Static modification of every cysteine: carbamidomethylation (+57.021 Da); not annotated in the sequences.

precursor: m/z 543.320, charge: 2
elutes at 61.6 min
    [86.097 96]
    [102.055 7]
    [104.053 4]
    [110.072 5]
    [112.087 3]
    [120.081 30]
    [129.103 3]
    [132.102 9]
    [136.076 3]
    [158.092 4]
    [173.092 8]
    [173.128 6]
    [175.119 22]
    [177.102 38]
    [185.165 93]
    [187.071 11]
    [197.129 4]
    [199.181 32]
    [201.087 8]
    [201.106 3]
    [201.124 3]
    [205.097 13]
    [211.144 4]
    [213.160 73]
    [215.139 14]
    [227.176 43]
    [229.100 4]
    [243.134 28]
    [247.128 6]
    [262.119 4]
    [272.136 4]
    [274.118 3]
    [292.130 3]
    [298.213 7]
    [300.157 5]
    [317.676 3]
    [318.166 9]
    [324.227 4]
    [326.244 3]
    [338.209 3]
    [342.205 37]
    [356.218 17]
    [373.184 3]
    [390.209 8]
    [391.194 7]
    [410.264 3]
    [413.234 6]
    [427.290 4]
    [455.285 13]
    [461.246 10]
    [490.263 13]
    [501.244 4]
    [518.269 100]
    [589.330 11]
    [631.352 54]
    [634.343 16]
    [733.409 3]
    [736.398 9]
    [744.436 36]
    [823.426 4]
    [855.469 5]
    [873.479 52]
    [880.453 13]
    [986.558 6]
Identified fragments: immonium L/I = 86.097 | immonium E = 102.055 | immonium R-NH3 = 112.087 | y1-NH3 = 158.092 | internal AT = 173.092 | y1 = 175.119 | a2 = 185.165 | internal LL-CO = 199.181 | b2 = 213.160 | internal LE-CO = 215.139 | internal LL = 227.176 | internal LE = 243.134 | y2-NH3 = 272.136 | internal LEL-H2O = 338.209 | b3 = 342.205 | internal LEL = 356.218 | y3-NH3 = 373.184 | y3 = 390.209 | a4 = 427.290 | b4 = 455.285 | y4 = 461.246 | y5-NH3 = 501.244 | y5 = 518.269 | y6 = 631.352 | y7 = 744.436 | y8-H2O = 855.469 | y8 = 873.479 | y9 = 986.558
ID: VLELLGATNR, almost certain, 99%
Share of listed intensity explained: 73%; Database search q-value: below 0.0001; From protein: Biopolymer transport protein ExbB (Pden_0727, A1AZZ5); Position in protein: 240-249
Likely interfering peptide: GFGSFVVTDR/2 at m/z 542.78, with b2 = 205.097 | b3 = 262.119 | y3 = 391.194 | y4 = 490.263 | y5 = 589.330 | y6 = 736.398 | y7 = 823.426 | y8 = 880.453

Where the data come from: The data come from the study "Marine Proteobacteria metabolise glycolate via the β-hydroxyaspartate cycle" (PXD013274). The sample material stems from Paracoccus denitrificans PD1222. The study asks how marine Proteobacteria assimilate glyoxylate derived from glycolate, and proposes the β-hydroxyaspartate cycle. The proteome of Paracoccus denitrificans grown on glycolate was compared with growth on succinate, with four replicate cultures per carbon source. Conditions of this sample: strain: PD1222; material: cells; time: mid-exponential phase; extract: SDS lysate, tryptic peptides (SP3). Proteins were proteolysed with trypsin. The mass spectrometer was Q Exactive.